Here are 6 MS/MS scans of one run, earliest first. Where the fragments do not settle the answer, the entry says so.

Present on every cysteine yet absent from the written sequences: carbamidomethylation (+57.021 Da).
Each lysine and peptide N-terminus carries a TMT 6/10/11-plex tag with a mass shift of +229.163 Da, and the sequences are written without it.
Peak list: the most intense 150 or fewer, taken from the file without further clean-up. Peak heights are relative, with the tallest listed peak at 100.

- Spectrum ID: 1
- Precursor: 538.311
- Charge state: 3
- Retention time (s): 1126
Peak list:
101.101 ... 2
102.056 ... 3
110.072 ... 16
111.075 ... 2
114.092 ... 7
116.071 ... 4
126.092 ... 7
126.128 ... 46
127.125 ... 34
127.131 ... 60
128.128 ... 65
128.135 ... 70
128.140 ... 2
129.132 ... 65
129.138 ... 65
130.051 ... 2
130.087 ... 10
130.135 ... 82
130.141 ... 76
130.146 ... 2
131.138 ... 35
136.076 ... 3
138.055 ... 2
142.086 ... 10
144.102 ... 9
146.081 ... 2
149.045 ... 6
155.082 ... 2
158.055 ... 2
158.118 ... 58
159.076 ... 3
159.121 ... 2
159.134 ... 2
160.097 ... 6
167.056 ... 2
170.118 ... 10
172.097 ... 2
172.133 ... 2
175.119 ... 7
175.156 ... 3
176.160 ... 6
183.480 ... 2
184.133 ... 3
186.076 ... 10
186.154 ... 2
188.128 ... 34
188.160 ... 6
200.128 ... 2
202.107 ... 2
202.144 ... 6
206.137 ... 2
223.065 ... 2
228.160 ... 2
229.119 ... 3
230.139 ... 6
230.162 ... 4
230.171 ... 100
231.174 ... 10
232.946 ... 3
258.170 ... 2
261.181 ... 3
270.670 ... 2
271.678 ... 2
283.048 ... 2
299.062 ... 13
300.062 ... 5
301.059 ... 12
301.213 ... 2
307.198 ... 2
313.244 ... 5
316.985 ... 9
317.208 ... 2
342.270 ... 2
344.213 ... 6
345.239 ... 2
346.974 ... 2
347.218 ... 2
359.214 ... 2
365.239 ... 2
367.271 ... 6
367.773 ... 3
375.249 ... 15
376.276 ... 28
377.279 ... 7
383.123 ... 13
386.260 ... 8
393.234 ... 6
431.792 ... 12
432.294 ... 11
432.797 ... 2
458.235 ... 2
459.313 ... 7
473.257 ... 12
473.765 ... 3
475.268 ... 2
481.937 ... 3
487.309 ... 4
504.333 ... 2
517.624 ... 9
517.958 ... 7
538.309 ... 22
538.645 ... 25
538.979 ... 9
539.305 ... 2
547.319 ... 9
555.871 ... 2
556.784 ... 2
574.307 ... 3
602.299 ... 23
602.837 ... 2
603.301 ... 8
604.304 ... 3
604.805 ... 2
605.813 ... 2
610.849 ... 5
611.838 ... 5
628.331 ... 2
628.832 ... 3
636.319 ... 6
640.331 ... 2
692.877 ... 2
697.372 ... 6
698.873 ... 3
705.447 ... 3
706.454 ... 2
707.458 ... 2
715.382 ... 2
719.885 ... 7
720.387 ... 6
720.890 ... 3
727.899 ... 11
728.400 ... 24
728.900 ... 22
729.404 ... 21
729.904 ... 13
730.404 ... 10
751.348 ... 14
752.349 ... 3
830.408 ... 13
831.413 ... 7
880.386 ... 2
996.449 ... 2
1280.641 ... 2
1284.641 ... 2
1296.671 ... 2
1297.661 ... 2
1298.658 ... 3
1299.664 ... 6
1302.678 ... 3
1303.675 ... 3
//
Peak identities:
102.06,E immonium
126.13,tag reporter
127.13,tag reporter
127.13,tag reporter
128.13,tag reporter
128.14,tag reporter
128.14,tag reporter
129.13,tag reporter
129.14,tag reporter
130.14,tag reporter
130.14,tag reporter
130.15,tag reporter
131.14,tag reporter
136.08,Y immonium
230.17,cleaved tag
231.17,cleaved tag iso1
365.24,a1
367.27,y2++
367.77,y2++ iso1
376.28,y1
377.28,y1 iso1
393.23,b1
431.79,y3++
432.29,y3++ iso1
432.80,y3++ iso2
538.31,p+++
538.65,p+++ iso1
538.98,p+++ iso2
610.85,y6++
636.32,b3
751.35,b4
752.35,b4 iso1
880.39,b5
Putative peptide: YNEDEKK (confidence 0.90)
Matched intensity: 56% | Residues the ladder does not order: N2-E3

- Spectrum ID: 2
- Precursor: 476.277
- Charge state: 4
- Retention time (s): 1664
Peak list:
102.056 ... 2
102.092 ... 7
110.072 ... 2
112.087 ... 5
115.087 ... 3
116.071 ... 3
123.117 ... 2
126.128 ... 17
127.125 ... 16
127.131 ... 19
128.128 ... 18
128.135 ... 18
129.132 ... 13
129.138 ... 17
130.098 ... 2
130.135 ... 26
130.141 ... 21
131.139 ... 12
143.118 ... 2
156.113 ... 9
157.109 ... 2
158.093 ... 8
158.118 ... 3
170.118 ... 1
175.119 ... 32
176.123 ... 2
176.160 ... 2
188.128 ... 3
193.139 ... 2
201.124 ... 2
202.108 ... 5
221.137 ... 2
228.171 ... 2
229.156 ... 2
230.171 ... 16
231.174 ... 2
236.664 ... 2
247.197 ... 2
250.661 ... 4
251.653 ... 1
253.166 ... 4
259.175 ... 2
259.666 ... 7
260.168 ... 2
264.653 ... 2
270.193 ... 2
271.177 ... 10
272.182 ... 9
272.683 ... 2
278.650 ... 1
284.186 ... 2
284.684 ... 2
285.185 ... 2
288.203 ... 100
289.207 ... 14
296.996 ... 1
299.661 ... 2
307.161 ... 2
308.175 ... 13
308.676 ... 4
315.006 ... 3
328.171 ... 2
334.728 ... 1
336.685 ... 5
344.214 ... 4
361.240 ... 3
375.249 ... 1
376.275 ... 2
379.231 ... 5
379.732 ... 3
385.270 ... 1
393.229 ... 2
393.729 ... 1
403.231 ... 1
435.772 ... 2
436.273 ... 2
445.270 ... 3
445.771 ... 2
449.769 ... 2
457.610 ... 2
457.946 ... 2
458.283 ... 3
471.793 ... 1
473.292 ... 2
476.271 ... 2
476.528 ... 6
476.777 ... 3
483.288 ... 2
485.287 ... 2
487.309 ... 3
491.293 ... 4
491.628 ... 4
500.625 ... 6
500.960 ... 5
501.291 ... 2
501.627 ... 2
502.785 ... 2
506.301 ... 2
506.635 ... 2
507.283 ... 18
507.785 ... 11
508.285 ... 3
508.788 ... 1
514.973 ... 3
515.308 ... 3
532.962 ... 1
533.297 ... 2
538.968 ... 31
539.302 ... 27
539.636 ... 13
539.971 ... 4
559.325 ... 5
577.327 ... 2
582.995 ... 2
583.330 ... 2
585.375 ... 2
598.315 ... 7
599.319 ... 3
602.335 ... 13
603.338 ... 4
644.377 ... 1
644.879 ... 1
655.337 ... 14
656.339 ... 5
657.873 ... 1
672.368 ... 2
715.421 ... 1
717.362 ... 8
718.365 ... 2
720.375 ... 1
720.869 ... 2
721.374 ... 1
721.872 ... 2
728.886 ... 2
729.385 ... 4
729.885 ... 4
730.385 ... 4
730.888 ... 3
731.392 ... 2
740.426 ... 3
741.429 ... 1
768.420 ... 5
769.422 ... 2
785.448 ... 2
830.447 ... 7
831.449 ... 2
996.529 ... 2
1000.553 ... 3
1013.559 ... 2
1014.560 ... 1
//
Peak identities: none made
Putative peptide: none found

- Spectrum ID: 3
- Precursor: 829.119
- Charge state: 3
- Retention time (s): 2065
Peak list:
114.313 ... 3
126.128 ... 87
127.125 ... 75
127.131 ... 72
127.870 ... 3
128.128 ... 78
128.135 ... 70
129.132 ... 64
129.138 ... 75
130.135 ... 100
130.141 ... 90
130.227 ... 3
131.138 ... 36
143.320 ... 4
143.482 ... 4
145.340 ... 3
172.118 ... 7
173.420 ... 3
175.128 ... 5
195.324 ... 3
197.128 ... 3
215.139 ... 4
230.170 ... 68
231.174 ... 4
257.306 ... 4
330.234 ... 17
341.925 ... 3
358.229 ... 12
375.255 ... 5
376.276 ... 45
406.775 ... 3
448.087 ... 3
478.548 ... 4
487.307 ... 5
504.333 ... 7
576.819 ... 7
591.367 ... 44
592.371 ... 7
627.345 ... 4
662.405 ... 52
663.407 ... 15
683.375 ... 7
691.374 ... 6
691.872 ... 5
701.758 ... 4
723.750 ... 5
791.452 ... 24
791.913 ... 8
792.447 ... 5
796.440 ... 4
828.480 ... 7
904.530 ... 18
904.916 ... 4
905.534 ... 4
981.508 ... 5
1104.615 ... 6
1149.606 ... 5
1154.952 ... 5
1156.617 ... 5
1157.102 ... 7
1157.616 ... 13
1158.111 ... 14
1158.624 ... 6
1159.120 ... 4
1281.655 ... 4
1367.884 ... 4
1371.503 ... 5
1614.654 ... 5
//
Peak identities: none made
Putative peptide: no confident match

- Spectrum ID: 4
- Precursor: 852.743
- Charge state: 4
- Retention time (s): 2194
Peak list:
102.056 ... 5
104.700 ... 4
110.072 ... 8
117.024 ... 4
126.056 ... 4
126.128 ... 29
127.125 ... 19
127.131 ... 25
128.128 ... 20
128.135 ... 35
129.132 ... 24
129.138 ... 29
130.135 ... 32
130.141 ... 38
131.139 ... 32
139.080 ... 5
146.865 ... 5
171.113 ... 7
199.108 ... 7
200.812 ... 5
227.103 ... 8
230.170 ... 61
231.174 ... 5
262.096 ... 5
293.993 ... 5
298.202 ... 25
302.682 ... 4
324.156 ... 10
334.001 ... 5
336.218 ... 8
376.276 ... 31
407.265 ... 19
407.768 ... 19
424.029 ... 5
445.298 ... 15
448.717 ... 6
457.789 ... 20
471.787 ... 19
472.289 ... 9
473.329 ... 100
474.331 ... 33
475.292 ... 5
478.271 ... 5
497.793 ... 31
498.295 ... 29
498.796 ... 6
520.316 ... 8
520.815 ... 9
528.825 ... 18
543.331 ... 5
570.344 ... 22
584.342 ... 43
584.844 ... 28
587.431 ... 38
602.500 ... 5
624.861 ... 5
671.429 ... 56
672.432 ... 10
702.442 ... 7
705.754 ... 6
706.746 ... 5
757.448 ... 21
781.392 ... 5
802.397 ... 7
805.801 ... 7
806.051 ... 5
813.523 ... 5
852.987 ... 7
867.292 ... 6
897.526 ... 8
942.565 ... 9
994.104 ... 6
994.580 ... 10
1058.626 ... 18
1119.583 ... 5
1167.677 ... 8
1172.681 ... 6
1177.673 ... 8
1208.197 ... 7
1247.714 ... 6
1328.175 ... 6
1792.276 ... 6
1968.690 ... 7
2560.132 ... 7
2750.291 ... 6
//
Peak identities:
102.06,E immonium
126.13,tag reporter
127.13,tag reporter
127.13,tag reporter
128.13,tag reporter
128.14,tag reporter
129.13,tag reporter
129.14,tag reporter
130.14,tag reporter
130.14,tag reporter
131.14,tag reporter
171.11,internal AV
199.11,internal PT
227.10,internal PE
230.17,cleaved tag
231.17,cleaved tag iso1
324.16,internal PPE
336.22,y4++
376.28,y1
407.27,b3++
407.77,b3++ iso1
471.79,b4++
472.29,b4++ iso1
473.33,y2
474.33,y2 iso1
497.79,y7++
498.30,y7++ iso1
498.80,y7++ iso2
520.32,b5++
520.82,b5++ iso1
584.34,b6++
584.84,b6++ iso1
587.43,b1
671.43,y4
672.43,y4 iso1
705.75,b13+++
813.52,b3
897.53,y6
942.57,b4
994.58,y7
1167.68,b6
1247.71,b7-NH3
Putative peptide: KPEEPQPPPKAVEVEAPPEPTPK (confidence 0.90)
Matched intensity: 73% | Residues the ladder does not order: P2-E3, P7-E13, V14-A16, P18-E19, P20-T21

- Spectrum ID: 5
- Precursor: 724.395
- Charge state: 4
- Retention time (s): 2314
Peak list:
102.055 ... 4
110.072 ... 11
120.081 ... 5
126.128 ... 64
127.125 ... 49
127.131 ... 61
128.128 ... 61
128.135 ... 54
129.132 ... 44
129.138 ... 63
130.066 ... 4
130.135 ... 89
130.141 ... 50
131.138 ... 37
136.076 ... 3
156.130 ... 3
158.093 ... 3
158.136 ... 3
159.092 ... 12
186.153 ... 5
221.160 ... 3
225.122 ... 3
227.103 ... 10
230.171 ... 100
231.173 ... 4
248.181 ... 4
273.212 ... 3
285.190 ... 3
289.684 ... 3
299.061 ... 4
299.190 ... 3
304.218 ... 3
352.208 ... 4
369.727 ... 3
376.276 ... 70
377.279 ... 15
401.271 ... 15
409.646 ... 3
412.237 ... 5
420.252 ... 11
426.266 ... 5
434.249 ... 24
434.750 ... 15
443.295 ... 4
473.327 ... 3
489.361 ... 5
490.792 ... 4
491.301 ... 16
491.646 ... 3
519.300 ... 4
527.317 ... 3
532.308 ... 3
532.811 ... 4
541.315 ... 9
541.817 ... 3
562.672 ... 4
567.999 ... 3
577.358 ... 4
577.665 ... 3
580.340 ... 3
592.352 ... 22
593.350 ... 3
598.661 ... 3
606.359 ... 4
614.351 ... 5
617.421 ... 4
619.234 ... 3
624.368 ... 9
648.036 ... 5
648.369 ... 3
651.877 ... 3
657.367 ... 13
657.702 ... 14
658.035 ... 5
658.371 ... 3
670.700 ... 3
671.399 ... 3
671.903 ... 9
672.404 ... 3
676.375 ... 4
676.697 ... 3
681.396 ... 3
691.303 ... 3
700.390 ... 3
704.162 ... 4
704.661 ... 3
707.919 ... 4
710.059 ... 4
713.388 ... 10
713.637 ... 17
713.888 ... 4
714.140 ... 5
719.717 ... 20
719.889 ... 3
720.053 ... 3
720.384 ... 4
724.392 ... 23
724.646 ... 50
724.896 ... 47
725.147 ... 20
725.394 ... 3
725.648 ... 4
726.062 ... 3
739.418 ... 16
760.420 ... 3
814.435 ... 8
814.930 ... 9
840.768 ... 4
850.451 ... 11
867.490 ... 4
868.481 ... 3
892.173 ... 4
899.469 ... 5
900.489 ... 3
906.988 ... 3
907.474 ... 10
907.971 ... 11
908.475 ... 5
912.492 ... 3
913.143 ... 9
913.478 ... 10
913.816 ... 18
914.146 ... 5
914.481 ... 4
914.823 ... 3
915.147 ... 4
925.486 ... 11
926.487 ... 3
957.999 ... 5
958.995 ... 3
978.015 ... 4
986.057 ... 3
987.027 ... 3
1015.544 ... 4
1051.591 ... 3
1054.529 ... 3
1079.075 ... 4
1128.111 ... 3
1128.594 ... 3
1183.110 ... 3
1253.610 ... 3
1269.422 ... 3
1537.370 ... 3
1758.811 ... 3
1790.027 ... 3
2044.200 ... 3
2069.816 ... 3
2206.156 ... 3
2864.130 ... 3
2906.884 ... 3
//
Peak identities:
102.06,E immonium
120.08,F immonium
126.13,tag reporter
127.13,tag reporter
127.13,tag reporter
128.13,tag reporter
128.14,tag reporter
129.13,tag reporter
129.14,tag reporter
130.14,tag reporter
130.14,tag reporter
131.14,tag reporter
159.09,W immonium
227.10,internal PE
230.17,cleaved tag
231.17,cleaved tag iso1
369.73,b5++
376.28,y1
377.28,y1 iso1
426.27,b2-NH3
434.25,b6++
434.75,b6++ iso1
443.30,b2
490.79,b7++
491.30,y2
532.31,b8-H2O++
532.81,b8-H2O++ iso1
541.32,b8++
541.82,b8++ iso1
592.35,y3
593.35,y3 iso1
614.35,b12+++
624.37,b4-NH3
657.37,b13+++
657.70,b13+++ iso1
658.04,b13+++ iso2
658.37,b13+++ iso3
676.38,b14+++
676.70,y13+++
719.72,y14+++
719.89,p-H2O++++
720.05,y14+++ iso1
720.38,y14+++ iso2
724.39,p++++
724.65,p++++ iso1
724.90,p++++ iso2
725.15,p++++ iso3
739.42,y4
760.42,internal WSKE
814.44,y10++
814.93,y10++ iso1
867.49,b6
907.47,y11++
907.97,y11++ iso1
908.48,y11++ iso2
925.49,y6
926.49,y6 iso1
958.00,y12++
1054.53,y7
Putative peptide: GRPTPEITWSKEEGEFTDK (confidence 0.99)
Matched intensity: 75% | Residues the ladder does not order: G1-R2, P3-P5, S10-E12

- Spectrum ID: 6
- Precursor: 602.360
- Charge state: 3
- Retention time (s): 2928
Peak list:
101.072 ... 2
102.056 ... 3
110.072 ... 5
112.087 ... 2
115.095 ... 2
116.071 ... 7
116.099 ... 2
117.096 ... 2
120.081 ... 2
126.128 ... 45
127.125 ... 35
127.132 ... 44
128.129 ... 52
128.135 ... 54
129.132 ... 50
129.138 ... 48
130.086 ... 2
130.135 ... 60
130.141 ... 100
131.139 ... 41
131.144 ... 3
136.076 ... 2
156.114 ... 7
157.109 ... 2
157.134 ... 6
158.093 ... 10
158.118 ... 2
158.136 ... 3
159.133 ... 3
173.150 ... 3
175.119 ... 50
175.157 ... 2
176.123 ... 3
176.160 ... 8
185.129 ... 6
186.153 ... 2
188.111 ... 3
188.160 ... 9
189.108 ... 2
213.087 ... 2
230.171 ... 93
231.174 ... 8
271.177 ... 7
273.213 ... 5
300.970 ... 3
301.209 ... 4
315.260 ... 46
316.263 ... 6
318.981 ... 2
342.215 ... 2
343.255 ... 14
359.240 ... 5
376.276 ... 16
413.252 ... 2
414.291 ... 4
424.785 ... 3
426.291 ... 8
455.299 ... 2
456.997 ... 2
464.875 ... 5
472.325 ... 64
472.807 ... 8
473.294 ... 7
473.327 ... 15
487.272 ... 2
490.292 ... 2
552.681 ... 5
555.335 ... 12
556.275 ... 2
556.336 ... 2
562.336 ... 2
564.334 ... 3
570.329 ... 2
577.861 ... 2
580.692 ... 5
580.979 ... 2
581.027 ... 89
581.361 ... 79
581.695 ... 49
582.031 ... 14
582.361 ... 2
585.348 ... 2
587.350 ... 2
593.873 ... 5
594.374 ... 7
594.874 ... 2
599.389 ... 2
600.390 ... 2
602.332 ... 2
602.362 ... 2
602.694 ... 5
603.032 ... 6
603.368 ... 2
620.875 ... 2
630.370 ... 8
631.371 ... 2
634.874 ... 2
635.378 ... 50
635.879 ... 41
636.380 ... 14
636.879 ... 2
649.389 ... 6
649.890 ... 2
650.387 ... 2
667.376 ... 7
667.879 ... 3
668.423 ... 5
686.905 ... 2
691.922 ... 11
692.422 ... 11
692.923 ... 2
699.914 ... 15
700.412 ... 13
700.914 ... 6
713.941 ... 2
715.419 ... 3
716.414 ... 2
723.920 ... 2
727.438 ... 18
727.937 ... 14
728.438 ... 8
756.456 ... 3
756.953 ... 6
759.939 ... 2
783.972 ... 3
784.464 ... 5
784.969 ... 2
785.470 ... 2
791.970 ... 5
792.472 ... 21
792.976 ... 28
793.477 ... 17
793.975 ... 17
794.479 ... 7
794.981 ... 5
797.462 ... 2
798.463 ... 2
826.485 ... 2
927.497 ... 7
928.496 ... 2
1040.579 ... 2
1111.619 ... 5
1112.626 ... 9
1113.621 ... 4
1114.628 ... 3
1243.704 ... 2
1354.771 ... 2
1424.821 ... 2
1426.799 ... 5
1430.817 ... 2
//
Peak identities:
102.06,E immonium
112.09,R-NH3 immonium
126.13,tag reporter
127.13,tag reporter
127.13,tag reporter
128.13,tag reporter
128.14,tag reporter
129.13,tag reporter
129.14,tag reporter
130.14,tag reporter
130.14,tag reporter
131.14,tag reporter
131.14,tag reporter
157.11,y1-H2O
158.09,y1-NH3
175.12,y1
176.12,y1 iso1
230.17,cleaved tag
231.17,cleaved tag iso1
271.18,y2-NH3
315.26,a1
316.26,a1 iso1
342.22,y3-NH3
343.26,b1
359.24,y3
426.29,b2-CH4SO
455.30,y4-NH3
472.33,y4
472.81,y6++
473.33,y4 iso1
490.29,b2
555.34,b3-CH4SO
556.34,b3-CH4SO iso1
570.33,y5-NH3
581.03,p-CH4SO+++
581.36,p-CH4SO+++ iso1
581.70,p-CH4SO+++ iso2
582.03,p-CH4SO+++ iso3
587.35,y5
593.87,y8++
600.39,internal LEK
602.33,internal EKD
602.36,p+++
649.39,y9-H2O++
649.89,y9-H2O++ iso1
650.39,y9-H2O++ iso2
667.38,b7++
667.88,b7++ iso1
668.42,b4-CH4SO
715.42,internal LEKD
723.92,b8++
797.46,b5-CH4SO
798.46,b5-CH4SO iso1
Putative peptide: IM(ox)ELEKDLALR (confidence 0.99)
Matched intensity: 67% | Residues the ladder does not order: L4-E5, A9-L10

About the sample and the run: Sample species: Mus musculus. Proteolysis: trypsin. Acquisition details: instrument Q Exactive, fragmentation HCD.